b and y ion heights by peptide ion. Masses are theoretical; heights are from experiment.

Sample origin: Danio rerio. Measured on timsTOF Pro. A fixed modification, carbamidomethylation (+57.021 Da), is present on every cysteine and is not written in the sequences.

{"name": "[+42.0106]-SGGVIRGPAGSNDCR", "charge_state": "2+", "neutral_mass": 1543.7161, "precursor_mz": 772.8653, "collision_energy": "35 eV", "mass": [244.093, 335.150, 343.161, 450.177, 456.245, 612.346, 669.368, 708.273, 779.310, 837.458, 876.363, 894.479, 933.384, 1210.581], "intensity": [240, 999, 383, 149, 162, 136, 246, 195, 240, 58, 84, 195, 195, 188], "annotation": ["b3", "y2", "b4", "y3", "b5", "b6", "b7", "y6", "y7", "b9", "y8", "b10", "y9", "b13"]}

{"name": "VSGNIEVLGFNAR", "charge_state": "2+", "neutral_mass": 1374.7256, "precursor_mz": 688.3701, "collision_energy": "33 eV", "mass": [358.172, 360.199, 471.256, 507.267, 564.289, 600.299, 677.373, 699.367, 776.441, 812.451, 869.473, 905.484, 1016.541, 1018.568, 1189.632, 1276.664], "intensity": [560, 848, 726, 379, 999, 303, 515, 757, 620, 394, 333, 439, 318, 681, 303, 651], "annotation": ["b4", "y3", "b5", "y4", "y5", "b6", "y6", "b7", "y7", "b8", "b9", "y8", "b10", "y9", "y11", "y12"]}

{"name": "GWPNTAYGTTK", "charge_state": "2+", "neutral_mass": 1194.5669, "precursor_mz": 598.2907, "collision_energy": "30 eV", "mass": [349.208, 406.230, 569.293, 640.330, 741.378, 855.421, 952.473], "intensity": [408, 418, 112, 836, 459, 489, 999], "annotation": ["y3", "y4", "y5", "y6", "y7", "y8", "y9"]}

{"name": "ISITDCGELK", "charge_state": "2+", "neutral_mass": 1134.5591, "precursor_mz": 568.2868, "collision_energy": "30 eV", "mass": [260.197, 389.239, 415.255, 446.261, 530.282, 606.292, 721.319, 822.366, 935.450, 989.461, 1022.482], "intensity": [248, 228, 87, 483, 168, 623, 302, 999, 382, 74, 127], "annotation": ["y2", "y3", "b4", "y4", "b5", "y5", "y6", "y7", "y8", "b9", "y9"]}

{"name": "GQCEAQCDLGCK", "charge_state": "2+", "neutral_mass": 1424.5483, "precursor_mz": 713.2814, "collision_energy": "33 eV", "mass": [307.143, 346.118, 364.165, 475.161, 477.249, 546.198, 592.276, 674.256, 752.307, 834.287, 880.365, 949.314, 951.402, 1062.398, 1080.445, 1240.475], "intensity": [457, 585, 714, 442, 642, 357, 657, 357, 999, 143, 614, 414, 471, 485, 856, 599], "annotation": ["y2", "b3", "y3", "b4", "y4", "b5", "y5", "b6", "y6", "b7", "y7", "b8", "y8", "b9", "y9", "y10"]}

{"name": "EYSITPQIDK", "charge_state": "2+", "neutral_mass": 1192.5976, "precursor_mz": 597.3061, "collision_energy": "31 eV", "mass": [262.140, 293.113, 375.224, 380.145, 503.282, 600.335, 691.330, 701.383, 814.467, 901.499, 1047.499, 1064.562], "intensity": [54, 268, 142, 230, 347, 999, 42, 272, 222, 284, 130, 192], "annotation": ["y2", "b2", "y3", "b3", "y4", "y5", "b6", "y6", "y7", "y8", "b9", "y9"]}

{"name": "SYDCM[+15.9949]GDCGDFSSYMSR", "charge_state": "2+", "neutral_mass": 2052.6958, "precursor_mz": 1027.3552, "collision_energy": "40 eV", "mass": [262.151, 366.130, 393.191, 526.160, 556.255, 643.287, 673.196, 730.319, 845.244, 877.387, 992.414, 1005.275, 1049.436, 1177.323, 1381.515, 1498.456], "intensity": [509, 235, 862, 725, 196, 294, 372, 450, 627, 999, 392, 607, 215, 372, 235, 450], "annotation": ["y2", "b3", "y3", "b4", "y4", "y5", "b5", "y6", "b7", "y7", "y8", "b8", "y9", "b10", "y12", "b13"]}

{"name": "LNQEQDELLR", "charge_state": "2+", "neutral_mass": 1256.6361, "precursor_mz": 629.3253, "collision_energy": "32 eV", "mass": [228.134, 288.203, 356.193, 401.287, 485.235, 530.330, 613.294, 645.357, 773.415, 902.458, 970.448, 1030.516, 1083.532, 1144.559], "intensity": [474, 186, 254, 536, 339, 570, 124, 841, 598, 559, 102, 999, 107, 175], "annotation": ["b2", "y2", "b3", "y3", "b4", "y4", "b5", "y5", "y6", "y7", "b8", "y8", "b9", "y9"]}

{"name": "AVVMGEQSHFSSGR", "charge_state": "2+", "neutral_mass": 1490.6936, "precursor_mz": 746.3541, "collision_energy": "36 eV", "mass": [232.140, 270.181, 319.172, 401.222, 406.204, 458.243, 553.273, 587.286, 690.332, 715.344, 777.364, 802.376, 905.422, 939.435, 1034.465, 1086.504, 1091.486, 1222.527, 1321.595], "intensity": [795, 194, 326, 408, 999, 194, 510, 255, 918, 235, 194, 398, 591, 214, 347, 428, 102, 326, 601], "annotation": ["y2", "b3", "y3", "b4", "y4", "b5", "y5", "b6", "y6", "b7", "y7", "b8", "y8", "b9", "y9", "b10", "y10", "y11", "y12"]}

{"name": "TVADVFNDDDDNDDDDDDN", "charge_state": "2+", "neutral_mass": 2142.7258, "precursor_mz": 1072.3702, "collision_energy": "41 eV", "mass": [248.088, 272.160, 363.115, 387.187, 478.142, 486.256, 593.169, 633.324, 708.195, 747.367, 823.222, 862.394, 937.265, 977.421, 1052.292, 1092.448, 1167.319, 1207.475, 1397.373, 1436.545, 1511.416, 1551.572, 1666.599], "intensity": [611, 701, 134, 760, 164, 999, 134, 656, 775, 686, 865, 358, 343, 134, 641, 477, 298, 343, 373, 567, 328, 388, 194], "annotation": ["y2", "b3", "y3", "b4", "y4", "b5", "y5", "b6", "y6", "b7", "y7", "b8", "y8", "b9", "y9", "b10", "y10", "b11", "y12", "b13", "y13", "b14", "b15"]}

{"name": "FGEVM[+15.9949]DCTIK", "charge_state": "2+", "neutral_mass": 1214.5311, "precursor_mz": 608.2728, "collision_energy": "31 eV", "mass": [334.140, 433.208, 521.275, 580.244, 636.302, 695.271, 783.338, 882.406, 1011.449, 1068.470], "intensity": [999, 548, 98, 88, 696, 206, 323, 431, 676, 323], "annotation": ["b3", "b4", "y4", "b5", "y5", "b6", "y6", "y7", "y8", "y9"]}